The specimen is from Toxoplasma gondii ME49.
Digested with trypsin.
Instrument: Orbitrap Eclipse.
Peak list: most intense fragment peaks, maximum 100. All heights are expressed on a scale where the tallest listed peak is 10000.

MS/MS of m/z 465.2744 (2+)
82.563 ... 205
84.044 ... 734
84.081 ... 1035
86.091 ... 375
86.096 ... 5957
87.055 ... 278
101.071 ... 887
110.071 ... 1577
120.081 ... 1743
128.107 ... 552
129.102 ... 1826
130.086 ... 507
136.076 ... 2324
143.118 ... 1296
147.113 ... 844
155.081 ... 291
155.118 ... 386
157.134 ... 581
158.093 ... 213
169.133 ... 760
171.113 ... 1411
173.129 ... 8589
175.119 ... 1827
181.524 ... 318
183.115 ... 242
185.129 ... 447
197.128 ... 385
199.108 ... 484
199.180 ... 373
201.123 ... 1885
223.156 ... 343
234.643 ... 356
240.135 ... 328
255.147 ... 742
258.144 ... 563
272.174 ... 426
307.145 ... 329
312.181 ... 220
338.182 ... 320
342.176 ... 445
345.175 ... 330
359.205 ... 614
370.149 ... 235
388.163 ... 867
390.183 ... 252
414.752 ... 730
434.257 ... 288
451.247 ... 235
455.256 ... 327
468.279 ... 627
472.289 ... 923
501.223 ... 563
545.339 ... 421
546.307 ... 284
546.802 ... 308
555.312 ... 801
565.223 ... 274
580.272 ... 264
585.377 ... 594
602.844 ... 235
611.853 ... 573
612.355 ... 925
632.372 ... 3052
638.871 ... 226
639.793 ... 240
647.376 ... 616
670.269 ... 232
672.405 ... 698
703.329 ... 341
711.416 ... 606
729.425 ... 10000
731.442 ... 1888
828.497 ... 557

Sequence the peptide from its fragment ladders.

Neutral precursor mass: 928.534 Da, from m/z 465.2744 at charge 2+.

From the C-terminus, the y series, with water plus one proton (19.018) as its origin:
y1 175.119: +156.101 = R
y2 272.174: +97.055 = P
y3 359.205: +87.031 = S
y4 472.289: +113.084 = L/I
y5 585.377: +113.088 = L/I
y6 672.405: +87.028 = S
y7 729.425: +57.020 = G
y8 828.497: +99.072 = V
Difference between MH+ and the last y ion: 101.04 = T

Take a proton (1.007) as the start and read the b series from the N-terminus:
b2 201.123: +200.116 = possibly L/I + S, or T + V (order not shown)
b3 258.144: +57.021 = G
b4 345.175: +87.031 = S

Result: TVGSLLSPR, 928.534 Da (calculated). Note that the steps do not separate L from I.

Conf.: 0.99
What each peak is:
mz,ion
175.119,y1
272.174,y2
359.205,y3
472.289,y4
585.377,y5
672.405,y6
729.425,y7
828.497,y8
414.752,y8^2+
201.123,b2
258.144,b3
345.175,b4
158.093,y1-NH3
255.147,y2-NH3
342.176,y3-NH3
455.256,y4-NH3
711.416,y7-H2O
183.115,b2-H2O
240.135,b3-H2O
173.129,a2
86.096,Imm-L/I